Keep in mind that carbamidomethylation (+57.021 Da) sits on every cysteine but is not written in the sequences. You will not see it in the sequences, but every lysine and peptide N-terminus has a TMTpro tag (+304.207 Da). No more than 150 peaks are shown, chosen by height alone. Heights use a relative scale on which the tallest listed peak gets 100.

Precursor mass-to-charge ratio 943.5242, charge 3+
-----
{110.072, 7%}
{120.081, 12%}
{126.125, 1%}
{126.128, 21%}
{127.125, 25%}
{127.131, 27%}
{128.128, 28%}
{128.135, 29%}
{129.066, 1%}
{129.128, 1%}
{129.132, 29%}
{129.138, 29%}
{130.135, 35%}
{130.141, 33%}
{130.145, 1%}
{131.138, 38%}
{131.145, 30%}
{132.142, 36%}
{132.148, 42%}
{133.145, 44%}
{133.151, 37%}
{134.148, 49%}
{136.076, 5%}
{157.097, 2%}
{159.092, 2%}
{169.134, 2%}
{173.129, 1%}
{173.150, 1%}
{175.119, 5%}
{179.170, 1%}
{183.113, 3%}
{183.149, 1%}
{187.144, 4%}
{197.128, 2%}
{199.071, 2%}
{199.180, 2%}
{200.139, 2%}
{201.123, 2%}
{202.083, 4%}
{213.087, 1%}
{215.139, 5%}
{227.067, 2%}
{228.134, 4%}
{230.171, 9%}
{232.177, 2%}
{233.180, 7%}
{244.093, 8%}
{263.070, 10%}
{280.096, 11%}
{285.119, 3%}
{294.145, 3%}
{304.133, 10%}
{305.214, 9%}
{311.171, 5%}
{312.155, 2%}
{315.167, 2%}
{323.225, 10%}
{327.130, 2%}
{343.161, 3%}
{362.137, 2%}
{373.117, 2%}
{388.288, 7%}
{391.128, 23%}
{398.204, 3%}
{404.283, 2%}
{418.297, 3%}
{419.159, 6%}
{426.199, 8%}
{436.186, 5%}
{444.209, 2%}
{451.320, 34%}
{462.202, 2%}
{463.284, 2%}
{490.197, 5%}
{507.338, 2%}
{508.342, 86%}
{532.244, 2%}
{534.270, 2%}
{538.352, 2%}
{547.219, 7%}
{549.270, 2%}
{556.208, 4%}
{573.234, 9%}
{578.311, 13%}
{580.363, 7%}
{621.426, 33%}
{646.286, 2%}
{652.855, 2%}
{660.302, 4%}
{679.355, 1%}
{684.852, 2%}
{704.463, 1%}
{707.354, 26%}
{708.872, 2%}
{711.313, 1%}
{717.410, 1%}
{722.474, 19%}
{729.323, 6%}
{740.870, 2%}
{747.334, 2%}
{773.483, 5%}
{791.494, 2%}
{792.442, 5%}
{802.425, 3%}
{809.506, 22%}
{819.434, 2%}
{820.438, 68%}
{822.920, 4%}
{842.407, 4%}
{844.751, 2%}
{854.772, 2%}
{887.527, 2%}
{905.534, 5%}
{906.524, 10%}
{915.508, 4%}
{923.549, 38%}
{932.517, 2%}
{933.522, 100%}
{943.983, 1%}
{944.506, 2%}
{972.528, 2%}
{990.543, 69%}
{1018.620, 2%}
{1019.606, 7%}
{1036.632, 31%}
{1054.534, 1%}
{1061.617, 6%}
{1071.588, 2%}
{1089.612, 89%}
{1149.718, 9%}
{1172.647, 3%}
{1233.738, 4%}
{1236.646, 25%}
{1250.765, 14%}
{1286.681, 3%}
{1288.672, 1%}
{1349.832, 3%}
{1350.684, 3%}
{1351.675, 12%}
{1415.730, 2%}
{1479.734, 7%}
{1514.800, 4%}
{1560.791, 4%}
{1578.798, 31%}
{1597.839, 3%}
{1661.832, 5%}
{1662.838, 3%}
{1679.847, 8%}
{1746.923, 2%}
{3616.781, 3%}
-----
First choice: GTDELLGVM(+15.99)DQVTIINSTLGK
Match confidence: 99%
Theoretical neutral mass: 2827.5498 Da
Precursor error: +0.3 ppm
Share of listed intensity explained: 86%
Backbone bonds with an ion: 19 of 20
From protein: 2-amino-3-ketobutyrate coenzyme A ligase, mitochondrial (GCAT, A0A9F2WK39)
Protein positions: 246-266
Peaks accounted for: 933.52 [b6+], 1089.61 [b8+], 508.34 [y2+], 990.54 [b7+], 820.44 [b5+], 134.15 [tag reporter], 133.15 [tag reporter], 132.15 [tag reporter], 923.55 [y6+], 131.14 [tag reporter], 133.15 [tag reporter], 132.14 [tag reporter], 130.14 [tag reporter], 451.32 [y1+], 621.43 [y3+], 130.14 [tag reporter], 1036.63 [y7+], 1578.80 [b12+], 131.15 [tag reporter], 128.14 [tag reporter], 129.13 [tag reporter], 129.14 [tag reporter], 128.13 [tag reporter], 127.13 [tag reporter], 707.35 [b4+], 1236.65 [b9+], 127.13 [tag reporter], 391.13 [int. M(+15.99)DQ], 809.51 [y5+], 126.13 [tag reporter], 722.47 [y4+], 1250.77 [y9+], 578.31 [b3+], 1351.68 [b10+], 263.07 [int. M(+15.99)D], 906.52 [y6-NH3+], 304.13 [int. GVM(+15.99)], 1149.72 [y8+], 305.21 [whole tag], 244.09 [int. DQ], 1679.85 [b13+], 1479.73 [b11+], 1019.61 [y7-NH3+], 1061.62 [y17++], 419.16 [int. GVM(+15.99)D], 792.44 [a5+], 1661.83 [b13-H2O+], 215.14 [int. TI], 905.53 [y6-H2O+], 490.20 [int. VM(+15.99)DQ], 187.14 [int. TI-CO], 1514.80 [b12-CH4SO+], 1233.74 [y9-NH3+], 228.13 [int. QV], 202.08 [int. NS], 915.51 [b6-H2O+], 1560.79 [b12-H2O+], 1662.84 [b13-H2O+ isotope], 1172.65 [b9-CH4SO+], 343.16 [int. DQV], 802.43 [b5-H2O+], 183.11 [int. VT-H2O], 1349.83 [y10+], 1415.73 [b11-CH4SO+], 200.14 [int. QV-CO], 201.12 [int. VT], 362.14 [int. VM(+15.99)D], 444.21 [int. DQVT], 157.10 [int. GV], 791.49 [y5-H2O+], 463.28 [b2+], 197.13 [int. TI-H2O], 315.17 [int. INS], 1018.62 [y7-H2O+], 972.53 [b7-H2O+], 173.13 [int. VT-CO], 679.36 [a4+], 126.13 [tag reporter], 130.15 [tag reporter], 704.46 [y4-H2O+], 129.13 [tag reporter]

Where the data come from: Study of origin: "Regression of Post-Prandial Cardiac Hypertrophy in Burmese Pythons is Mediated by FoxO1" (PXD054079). The biological material was derived from Python bivittatus. Conditions of this sample: material: heart ventricle tissue; mixed: pooled feeding timepoints (TMT multiplex). Digestion was done with trypsin. The mass spectrometer was Q Exactive HF-X. Charge deconvolution was applied to those fragments whose charge was readable.